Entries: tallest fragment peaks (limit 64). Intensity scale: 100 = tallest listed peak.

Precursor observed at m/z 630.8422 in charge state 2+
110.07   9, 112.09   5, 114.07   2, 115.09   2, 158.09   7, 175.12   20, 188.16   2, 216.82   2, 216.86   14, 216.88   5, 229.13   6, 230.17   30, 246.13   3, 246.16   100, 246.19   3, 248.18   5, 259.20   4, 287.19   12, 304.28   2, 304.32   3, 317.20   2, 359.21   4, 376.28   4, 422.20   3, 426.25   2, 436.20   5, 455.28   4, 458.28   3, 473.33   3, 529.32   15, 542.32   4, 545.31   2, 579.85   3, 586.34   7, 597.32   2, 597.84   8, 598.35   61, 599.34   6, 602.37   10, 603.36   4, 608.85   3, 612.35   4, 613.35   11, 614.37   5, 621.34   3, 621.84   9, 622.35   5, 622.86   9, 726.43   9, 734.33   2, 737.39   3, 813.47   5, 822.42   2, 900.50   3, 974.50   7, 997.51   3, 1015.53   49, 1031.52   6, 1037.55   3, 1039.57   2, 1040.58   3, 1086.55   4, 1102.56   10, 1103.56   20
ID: [TMT6plex]-GPASALSSDAR
Certainty: high
Modifications: a TMT 6/10/11-plex tag on the N-terminus; Molecular formula: C49[13C]4H90N15[15N]O19; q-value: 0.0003; From protein: AT-rich interactive domain-containing protein 2 (Arid2, D3ZJU0); Location: 1486-1496; Species: Rattus norvegicus
Peak assignments: 112.09 -> immonium R-NH3, 158.09 -> y1-NH3, 175.12 -> y1, 229.13 -> y2-NH3, 230.17 -> whole tag, 246.16 -> y2, 259.20 -> a1, 287.19 -> b1, 455.28 -> b3, 542.32 -> b4, 613.35 -> b5, 621.84 -> parent-H2O 2+, 726.43 -> b6, 813.47 -> b7, 900.50 -> b8, 974.50 -> y10, 997.51 -> b9-H2O, 1015.53 -> b9, 1086.55 -> b10

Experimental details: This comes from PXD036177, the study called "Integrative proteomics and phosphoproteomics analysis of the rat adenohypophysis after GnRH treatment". The specimen is from Rattus norvegicus. The sample: material: adenohypophysis; multiplexed conditions: negative control and GnRH (gonadorelin) treated. The protein sample was treated with trypsin for digestion. Acquired on Q Exactive HF with HCD.